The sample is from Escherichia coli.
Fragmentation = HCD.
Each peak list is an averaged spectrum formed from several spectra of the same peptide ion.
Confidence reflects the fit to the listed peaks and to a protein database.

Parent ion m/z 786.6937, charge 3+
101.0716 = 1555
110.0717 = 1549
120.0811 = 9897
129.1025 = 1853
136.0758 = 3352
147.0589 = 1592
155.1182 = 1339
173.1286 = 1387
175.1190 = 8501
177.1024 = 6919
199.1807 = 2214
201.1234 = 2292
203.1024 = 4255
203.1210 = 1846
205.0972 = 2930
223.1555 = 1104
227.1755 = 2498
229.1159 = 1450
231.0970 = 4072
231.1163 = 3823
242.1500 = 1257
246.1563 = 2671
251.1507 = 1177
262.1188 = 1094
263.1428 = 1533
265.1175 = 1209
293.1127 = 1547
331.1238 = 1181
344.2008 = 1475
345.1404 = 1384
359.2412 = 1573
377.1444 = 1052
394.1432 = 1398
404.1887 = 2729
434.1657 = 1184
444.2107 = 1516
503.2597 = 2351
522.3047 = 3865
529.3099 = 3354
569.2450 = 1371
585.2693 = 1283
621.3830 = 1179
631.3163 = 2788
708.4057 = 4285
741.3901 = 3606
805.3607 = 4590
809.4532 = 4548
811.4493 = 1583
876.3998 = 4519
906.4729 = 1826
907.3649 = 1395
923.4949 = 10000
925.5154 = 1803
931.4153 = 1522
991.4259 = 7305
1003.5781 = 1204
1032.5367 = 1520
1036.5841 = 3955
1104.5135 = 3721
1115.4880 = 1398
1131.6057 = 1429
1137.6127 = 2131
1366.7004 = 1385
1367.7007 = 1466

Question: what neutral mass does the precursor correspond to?
2357.059 Da, found by subtracting 1.00728 from the m/z and multiplying the difference by 3.

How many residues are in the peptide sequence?
20 residues in total.

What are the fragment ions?
  175.1190 y(1)
  404.1887 y(3)
  503.2597 y(4)
  631.3163 y(5)
  805.3607 y(6)
  876.3998 y(7)
  991.4259 y(8)
  1104.5135 y(9)
  231.0970 b(2)
  569.2450 b(10)-H2O^2
  203.1024 a(2)
  434.1657 internal DNGF
  101.0716 imm Q
  120.0811 imm F

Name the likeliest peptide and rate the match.
TEFDKDNGFTVLDAC(+71.04)QVNDR
Assignment confidence: almost certain

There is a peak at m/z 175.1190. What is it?
For m/z 175.1190, the assignment is y(1): the last residue (R), charge 1+.